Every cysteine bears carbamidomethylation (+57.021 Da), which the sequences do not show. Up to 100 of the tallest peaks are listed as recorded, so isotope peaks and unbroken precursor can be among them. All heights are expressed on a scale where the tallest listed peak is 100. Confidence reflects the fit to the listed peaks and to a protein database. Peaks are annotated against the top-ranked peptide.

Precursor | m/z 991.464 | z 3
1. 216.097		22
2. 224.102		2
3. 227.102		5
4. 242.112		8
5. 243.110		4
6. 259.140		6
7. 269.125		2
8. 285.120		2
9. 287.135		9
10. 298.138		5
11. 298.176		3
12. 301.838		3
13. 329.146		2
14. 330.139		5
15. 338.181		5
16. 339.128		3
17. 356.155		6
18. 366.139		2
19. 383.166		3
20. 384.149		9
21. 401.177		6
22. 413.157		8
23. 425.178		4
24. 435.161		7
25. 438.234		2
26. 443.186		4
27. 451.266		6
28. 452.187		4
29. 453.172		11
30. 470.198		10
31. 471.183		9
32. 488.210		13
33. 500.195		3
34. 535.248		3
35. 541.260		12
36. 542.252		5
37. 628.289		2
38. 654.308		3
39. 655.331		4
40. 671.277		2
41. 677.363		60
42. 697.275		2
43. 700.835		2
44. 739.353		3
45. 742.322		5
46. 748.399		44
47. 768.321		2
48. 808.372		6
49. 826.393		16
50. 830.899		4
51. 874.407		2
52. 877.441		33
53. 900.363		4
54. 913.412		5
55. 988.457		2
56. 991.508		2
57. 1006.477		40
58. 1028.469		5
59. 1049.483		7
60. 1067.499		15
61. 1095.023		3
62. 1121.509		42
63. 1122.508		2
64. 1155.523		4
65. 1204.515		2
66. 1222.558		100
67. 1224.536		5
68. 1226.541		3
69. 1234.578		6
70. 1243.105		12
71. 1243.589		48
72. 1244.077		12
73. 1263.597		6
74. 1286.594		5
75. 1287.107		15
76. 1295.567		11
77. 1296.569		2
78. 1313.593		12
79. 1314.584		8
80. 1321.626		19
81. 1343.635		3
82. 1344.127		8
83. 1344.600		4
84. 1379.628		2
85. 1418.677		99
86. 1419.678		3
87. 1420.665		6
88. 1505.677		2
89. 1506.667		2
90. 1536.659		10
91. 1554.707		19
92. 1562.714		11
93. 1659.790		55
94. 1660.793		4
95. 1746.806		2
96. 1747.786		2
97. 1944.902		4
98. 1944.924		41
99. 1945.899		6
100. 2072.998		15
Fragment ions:
  338.181 y2 +YR
  451.266 y3 +L
  677.363 y5 +PE
  748.399 y6 +A
  877.441 y7 +E
  1006.477 y8 +E
  1121.509 y9 +D
  1222.558 y10 +T
  1321.626 y11 +V
  1418.677 y12 +P
  1562.714 y14 +GS
  1659.790 y15 +P
  1746.806 y16 +S
  1944.924 y18 +PT
  2072.998 y19 +K
  1243.105 y23++
  1286.594 y24++ +S
  1343.635 y25++ +N
  216.097 b3 +SAG
  287.135 b4 +A
  401.177 b5 +N
  488.210 b6 +S
  900.363 b10
  1028.469 b11 +K
  1226.541 b13 +PT
  1313.593 b14 +S
  1554.707 b17 +PGS
  826.393 b18++ +P
  988.457 y8-H2O
  700.835 y12-H2O++
  1234.578 y23-NH3++
  269.125 b4-H2O
  383.166 b5-H2O
  384.149 b5-NH3
  470.198 b6-H2O
  471.183 b6-NH3
  697.275 b8-NH3
  768.321 b9-NH3
  1295.567 b14-H2O
  259.140 a4
  224.102 internal SPG-H2O
  227.102 internal PE
  242.112 internal SPG
  243.110 internal GAN
  298.138 internal PEA
  298.176 internal PVT
  329.146 internal SPGS
  330.139 internal GANS
  438.234 internal PGSPV
  541.260 internal PEADK
  1122.508 y9 isotope
  1296.569 b14-H2O isotope
  1344.127 y25++ isotope
  1419.678 y12 isotope
  1660.793 y15 isotope
Call: SAGANSPEADKPTSPGSPVTDEEAPELYR
Confidence in the match: 99%
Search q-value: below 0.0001 | Peptide ends: one end was not made by the enzyme | Residues the ladder does not order: S1-G3, P7-D10, P12-T13, G16-S17, P25-E26, Y28-R29

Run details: The sample is from Sordaria macrospora. Recorded for this sample: strain: R19027 (wild type); genotype: wild type; genome: PRJNA391581; material: mycelium; time: 7 days; medium: BMM liquid medium; method: trypsin digestion, pH 8. The digesting enzyme was trypsin.